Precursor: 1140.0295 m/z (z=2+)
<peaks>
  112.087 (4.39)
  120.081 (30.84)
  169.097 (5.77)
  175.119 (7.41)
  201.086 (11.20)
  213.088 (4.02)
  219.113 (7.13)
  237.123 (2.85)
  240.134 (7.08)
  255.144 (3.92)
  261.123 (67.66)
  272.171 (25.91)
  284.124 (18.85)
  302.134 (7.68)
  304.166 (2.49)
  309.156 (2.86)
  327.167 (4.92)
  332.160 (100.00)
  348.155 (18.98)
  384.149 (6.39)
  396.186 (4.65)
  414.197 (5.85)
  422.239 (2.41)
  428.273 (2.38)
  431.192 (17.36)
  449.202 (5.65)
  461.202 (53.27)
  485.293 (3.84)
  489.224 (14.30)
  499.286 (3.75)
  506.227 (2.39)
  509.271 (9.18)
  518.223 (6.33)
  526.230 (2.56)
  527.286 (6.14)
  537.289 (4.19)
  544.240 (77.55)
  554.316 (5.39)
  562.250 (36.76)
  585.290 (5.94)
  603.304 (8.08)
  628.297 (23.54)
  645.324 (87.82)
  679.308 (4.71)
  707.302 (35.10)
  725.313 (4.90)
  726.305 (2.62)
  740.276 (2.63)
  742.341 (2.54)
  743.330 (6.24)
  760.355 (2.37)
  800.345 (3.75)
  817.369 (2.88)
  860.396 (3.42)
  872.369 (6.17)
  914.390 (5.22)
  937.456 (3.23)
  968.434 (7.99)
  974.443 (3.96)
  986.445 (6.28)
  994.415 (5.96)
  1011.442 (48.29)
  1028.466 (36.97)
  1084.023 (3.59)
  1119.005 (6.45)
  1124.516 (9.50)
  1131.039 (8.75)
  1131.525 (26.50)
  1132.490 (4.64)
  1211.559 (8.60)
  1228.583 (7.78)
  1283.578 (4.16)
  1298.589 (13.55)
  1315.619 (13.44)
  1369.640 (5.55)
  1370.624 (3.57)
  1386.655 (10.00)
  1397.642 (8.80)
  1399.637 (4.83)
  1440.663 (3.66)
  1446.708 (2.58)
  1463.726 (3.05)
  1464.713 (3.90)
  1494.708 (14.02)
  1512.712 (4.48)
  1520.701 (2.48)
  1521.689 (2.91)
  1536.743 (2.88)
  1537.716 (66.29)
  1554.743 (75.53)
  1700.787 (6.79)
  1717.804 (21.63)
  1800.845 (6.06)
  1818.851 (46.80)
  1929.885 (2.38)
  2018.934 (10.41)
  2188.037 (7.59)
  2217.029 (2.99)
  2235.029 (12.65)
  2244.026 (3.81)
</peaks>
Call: [+42.0106]-AFAETYPAASSLPNGDC[+57.0215]GRPR
Probability: 99%
Close rivals: none close
Modified residues: acetylation on the N-terminus and carbamidomethylation on C17
Precursor error: +0.3 ppm
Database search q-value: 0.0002
Measured neutral mass: 2278.044 Da
Order taken from the database: A1-F2, P7-A8, S11-L12, P13-N14
Fragment matches: [(112.087, "immonium R-NH3"), (120.081, "immonium F"), (169.097, "internal PA"), (175.119, "y1"), (201.086, "internal AE"), (219.113, "internal FA"), (240.134, "internal PAA"), (255.144, "y2-NH3"), (261.123, "b2"), (272.171, "y2"), (284.124, "internal AET-H2O"), (302.134, "internal AET"), (304.166, "a3"), (327.167, "internal PAAS"), (332.160, "b3"), (348.155, "internal FAE"), (384.149, "internal PNGD"), (414.197, "internal PAASS"), (428.273, "y3"), (449.202, "internal FAET"), (461.202, "b4"), (485.293, "y4"), (527.286, "internal PAASSL"), (544.240, "b5-H2O"), (562.250, "b5"), (628.297, "y5-NH3"), (645.324, "y5"), (707.302, "b6-H2O"), (725.313, "b6"), (742.341, "y6-H2O"), (743.330, "y6-NH3"), (760.355, "y6"), (800.345, "y7-NH3"), (817.369, "y7"), (914.390, "y8-NH3"), (974.443, "y18^2"), (1011.442, "y9-NH3"), (1028.466, "y9"), (1124.516, "y10-NH3"), (1131.525, "precursor-NH3^2"), (1211.559, "y11-NH3"), (1228.583, "y11"), (1298.589, "y12-NH3"), (1315.619, "y12"), (1386.655, "y13"), (1440.663, "y14-NH3"), (1536.743, "y15-H2O"), (1537.716, "y15-NH3"), (1554.743, "y15"), (1700.787, "y16-NH3"), (1717.804, "y16"), (1800.845, "y17-H2O"), (1818.851, "y17"), (1929.885, "y18-H2O"), (2018.934, "y19")]

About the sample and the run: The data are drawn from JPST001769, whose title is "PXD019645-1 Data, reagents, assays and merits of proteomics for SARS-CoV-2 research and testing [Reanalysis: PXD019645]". Digestion enzyme: trypsin. The data come from Orbitrap Fusion Lumos.